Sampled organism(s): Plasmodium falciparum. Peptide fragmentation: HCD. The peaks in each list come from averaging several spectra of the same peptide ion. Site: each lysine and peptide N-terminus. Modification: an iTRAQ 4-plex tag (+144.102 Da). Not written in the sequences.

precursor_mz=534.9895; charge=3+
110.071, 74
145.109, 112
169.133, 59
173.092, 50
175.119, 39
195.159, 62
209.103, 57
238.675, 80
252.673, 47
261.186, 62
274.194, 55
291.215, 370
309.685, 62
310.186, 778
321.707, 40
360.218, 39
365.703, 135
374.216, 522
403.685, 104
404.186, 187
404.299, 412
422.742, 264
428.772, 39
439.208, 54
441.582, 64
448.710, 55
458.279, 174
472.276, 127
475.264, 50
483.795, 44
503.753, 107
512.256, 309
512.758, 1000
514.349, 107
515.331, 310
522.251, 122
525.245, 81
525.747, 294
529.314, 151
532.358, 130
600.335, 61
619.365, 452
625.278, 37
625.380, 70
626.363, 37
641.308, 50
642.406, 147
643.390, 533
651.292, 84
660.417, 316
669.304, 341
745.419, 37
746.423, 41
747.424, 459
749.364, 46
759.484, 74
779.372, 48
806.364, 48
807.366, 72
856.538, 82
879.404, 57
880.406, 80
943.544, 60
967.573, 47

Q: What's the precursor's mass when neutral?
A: Neutral mass = 3 × (m/z − 1.00728) = 1601.947 Da.

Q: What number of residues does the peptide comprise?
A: Residue count: 10.

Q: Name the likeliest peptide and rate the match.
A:
1) KSDQPVQQLK, secure, 99%

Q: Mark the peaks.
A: y1 (291.22), y2 (404.30), y3 (532.36), y4 (660.42), y5 (759.48), y6 (856.54), y6²⁺ (428.77), b2²⁺ (252.67), b3 (619.37), b3²⁺ (310.19), b4 (747.42), b4²⁺ (374.22), b5²⁺ (422.74), b6 (943.54), b6²⁺ (472.28), b8²⁺ (600.34), y3-H2O (514.35), y3-NH3 (515.33), y4-H2O (642.41), y4-NH3 (643.39), y7-NH3 (967.57), b4-NH3²⁺ (365.70), parent-NH3³⁺ (529.31), cleaved tag (145.11)

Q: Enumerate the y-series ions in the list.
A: y1, y2, y3, y4, y5 and y6.

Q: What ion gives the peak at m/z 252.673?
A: m/z 252.673: b2²⁺, the first 2 residues (KS), charge 2+.

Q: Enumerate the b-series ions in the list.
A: b2, b3, b4, b5, b6 and b8.